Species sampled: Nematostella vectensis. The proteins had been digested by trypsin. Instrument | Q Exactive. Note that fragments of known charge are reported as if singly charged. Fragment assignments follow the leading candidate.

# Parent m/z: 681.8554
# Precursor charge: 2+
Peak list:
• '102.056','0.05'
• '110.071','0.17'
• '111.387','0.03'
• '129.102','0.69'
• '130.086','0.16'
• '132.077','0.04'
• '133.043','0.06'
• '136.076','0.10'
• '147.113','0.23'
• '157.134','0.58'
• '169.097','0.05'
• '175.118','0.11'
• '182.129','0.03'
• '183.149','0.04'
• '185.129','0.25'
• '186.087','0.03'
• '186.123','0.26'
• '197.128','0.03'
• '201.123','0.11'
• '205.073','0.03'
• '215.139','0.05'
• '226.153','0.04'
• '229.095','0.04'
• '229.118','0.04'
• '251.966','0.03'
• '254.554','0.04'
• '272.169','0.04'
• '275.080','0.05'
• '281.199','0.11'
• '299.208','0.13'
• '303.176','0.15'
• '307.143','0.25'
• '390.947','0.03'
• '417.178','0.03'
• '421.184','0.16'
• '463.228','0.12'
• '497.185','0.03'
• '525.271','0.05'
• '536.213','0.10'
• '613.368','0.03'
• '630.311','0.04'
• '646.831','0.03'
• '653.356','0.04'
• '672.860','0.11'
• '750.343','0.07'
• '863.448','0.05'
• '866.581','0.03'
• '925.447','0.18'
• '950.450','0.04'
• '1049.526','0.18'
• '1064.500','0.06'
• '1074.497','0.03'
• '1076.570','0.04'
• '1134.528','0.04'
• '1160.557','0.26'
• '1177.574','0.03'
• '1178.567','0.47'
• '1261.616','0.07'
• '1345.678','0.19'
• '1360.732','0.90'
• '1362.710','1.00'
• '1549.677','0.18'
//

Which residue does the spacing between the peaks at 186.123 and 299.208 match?
Gap: 113.085 | Match: leucine or isoleucine (L/I) | Residue mass: 113.084

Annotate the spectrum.
mz,ion
129.102,y(1)-H2O
130.086,y(1)-NH3
133.043,immonium C(cam)
147.113,y(1)
169.097,b(2)-NH3
186.123,b(2)
281.199,b(3)-H2O
299.208,b(3)
307.143,y(2)
421.184,y(3)
536.213,y(4)
613.368,b(6)
672.860,p-H2O^2
750.343,y(6)
950.450,y(8)
1064.500,y(9)
1160.557,y(10)-NH3
1177.574,y(10)
1362.710,p

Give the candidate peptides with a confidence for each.
GKINSITLDNC(cam)K
Confidence: 0.99
Alternatives: n/a

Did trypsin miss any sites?
1 left uncut: after K2.

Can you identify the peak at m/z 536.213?
Ion: y(4). m/z: 536.213. Corresponds to the last 4 residues (DNCK), charge 1+.

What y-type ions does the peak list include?
y1, y2, y3, y4, y6, y8, y9 and y10.

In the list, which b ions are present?
b2, b3 and b6.